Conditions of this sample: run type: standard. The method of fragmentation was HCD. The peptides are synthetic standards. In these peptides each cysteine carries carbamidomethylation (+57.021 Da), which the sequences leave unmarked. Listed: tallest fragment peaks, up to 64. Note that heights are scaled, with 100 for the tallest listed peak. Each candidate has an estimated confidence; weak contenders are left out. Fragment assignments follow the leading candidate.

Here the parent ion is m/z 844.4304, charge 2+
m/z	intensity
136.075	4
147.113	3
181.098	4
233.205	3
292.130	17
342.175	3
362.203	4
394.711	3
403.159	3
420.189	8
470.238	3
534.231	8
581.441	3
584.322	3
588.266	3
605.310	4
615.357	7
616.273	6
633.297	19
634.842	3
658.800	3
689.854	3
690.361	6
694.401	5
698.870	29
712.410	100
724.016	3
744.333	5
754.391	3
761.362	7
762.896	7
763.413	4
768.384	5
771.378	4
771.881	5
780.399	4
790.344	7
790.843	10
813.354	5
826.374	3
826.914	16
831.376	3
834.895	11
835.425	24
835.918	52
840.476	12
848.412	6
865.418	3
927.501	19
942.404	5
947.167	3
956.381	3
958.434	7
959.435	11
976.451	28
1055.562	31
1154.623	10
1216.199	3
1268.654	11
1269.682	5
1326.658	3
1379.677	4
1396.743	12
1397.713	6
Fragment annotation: y_1 at 147.113 | y_4 at 362.203 | y_6 at 615.357 | y_7 at 712.410 | y_8 at 840.476 | y_9 at 927.501 | y_10 at 1055.562 | y_11 at 1154.623 | y_12^2 at 634.842 | y_13 at 1396.743 | y_13^2 at 698.870 | y_14^2 at 762.896 | b_2 at 292.130 | b_3 at 420.189 | b_4 at 534.231 | b_5 at 633.297 | b_6 at 761.362 | b_8 at 976.451 | b_11 at 1326.658 | b_14^2 at 771.378 | y_7-H2O at 694.401 | y_13-NH3^2 at 690.361 | y_14-NH3^2 at 754.391 | b_3-NH3 at 403.159 | b_5-NH3 at 616.273 | b_6-NH3 at 744.333 | b_8-H2O at 958.434 | a_5 at 605.310 | prec-H2O^2 at 835.425 | prec-NH3^2 at 835.918 | int QNV at 342.175 | int QQNV at 470.238 | Y immonium at 136.075 | b_14^2 13C at 771.881
Interpretation: YQQNVQSQPPRSGAK (confidence 0.99)
Modifications: none
Elemental formula: C71H114N24O24
Monoisotopic mass: 1686.8438 Da
Precursor error: +1.5 ppm
Observed mass: 1686.846 Da
Residues the ladder does not order: P10-R11, S12-A14